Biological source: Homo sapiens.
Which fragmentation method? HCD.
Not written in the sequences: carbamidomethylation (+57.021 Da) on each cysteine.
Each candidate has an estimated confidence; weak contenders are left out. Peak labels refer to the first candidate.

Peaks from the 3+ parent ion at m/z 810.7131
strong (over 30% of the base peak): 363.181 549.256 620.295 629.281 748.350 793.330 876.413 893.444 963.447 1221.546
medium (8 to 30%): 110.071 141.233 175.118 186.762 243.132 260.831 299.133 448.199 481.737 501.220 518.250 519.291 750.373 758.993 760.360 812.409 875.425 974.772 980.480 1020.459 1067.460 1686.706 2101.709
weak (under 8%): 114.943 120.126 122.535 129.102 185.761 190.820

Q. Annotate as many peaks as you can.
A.
immonium H	110.071
y1	175.118
b2	243.132
y3	363.181
b9-H2O²⁺	481.737
y4	549.256
y5	620.295
y6	748.350
b8-H2O	875.425
y7	876.413
b8	893.444
y8	963.447
b9	980.480
y9	1020.459
y11	1221.546

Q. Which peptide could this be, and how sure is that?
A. ELSVHNNVSTQSNGSQQAWGMR (0.99)

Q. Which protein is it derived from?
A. Band 4.1-like protein 5 (EPB41L5, Q9HCM4), residues 391 to 412.